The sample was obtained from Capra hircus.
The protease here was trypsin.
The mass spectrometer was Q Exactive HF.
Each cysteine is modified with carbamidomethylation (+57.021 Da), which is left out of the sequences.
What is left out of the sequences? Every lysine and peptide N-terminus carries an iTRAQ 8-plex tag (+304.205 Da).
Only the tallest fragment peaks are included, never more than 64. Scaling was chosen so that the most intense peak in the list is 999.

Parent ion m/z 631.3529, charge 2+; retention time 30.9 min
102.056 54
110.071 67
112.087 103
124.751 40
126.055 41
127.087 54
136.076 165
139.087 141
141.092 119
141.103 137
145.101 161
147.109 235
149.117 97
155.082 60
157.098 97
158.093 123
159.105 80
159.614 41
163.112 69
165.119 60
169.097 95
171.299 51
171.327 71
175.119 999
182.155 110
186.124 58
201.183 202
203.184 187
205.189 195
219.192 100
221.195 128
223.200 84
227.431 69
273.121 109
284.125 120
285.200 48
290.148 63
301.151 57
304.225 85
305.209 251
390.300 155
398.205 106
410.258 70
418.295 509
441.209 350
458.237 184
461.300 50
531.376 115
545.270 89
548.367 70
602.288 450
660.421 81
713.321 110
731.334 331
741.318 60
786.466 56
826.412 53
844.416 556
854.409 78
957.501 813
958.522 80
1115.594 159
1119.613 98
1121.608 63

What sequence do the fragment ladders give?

The precursor sits at m/z 631.3529 with charge 2+, so the neutral mass is 1260.691 Da.

We read the y series from the C-terminus, starting from water plus a proton (19.018):
y1 175.119: +156.101 = R
y2 290.148: +115.029 = D
y4 458.237: +168.089 = a mass that would fit A + P
y5 545.270: +87.033 = S
y6 602.288: +57.018 = G
y7 731.334: +129.046 = E
y8 844.416: +113.082 = L/I
What is left from the last y ion to MH+: 417.28 = L/I with the terminal +304.21

b series, N-terminal end first, starting from the mass of a proton (1.007):
b1 418.295: +417.288 = L/I with the terminal +304.21
b2 531.376: +113.081 = L/I
b3 660.421: +129.045 = E

That gives LLEGS<168.089>DR; these steps do not settle the rest. L = Leu or Ile.

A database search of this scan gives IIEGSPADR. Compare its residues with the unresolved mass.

The gap of 168.089 is PA, calculated 168.090.
Whole peptide: calculated 1260.698 Da, measured 1260.691.

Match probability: 99%
Marked peaks: 175.12 -> y1; 844.42 -> y8; 418.30 -> b1; 602.29 -> y6; 441.21 -> y4-NH3; 731.33 -> y7; 458.24 -> y4; 390.30 -> a1; 141.10 -> internal PA-CO; 158.09 -> y1-NH3; 284.13 -> internal PAD; 531.38 -> b2; 713.32 -> y7-H2O; 273.12 -> y2-NH3; 112.09 -> imm(R-NH3); 169.10 -> internal PA; 545.27 -> y5; 660.42 -> b3; 290.15 -> y2; 786.47 -> b5-H2O; 102.06 -> imm(E); 826.41 -> y8-H2O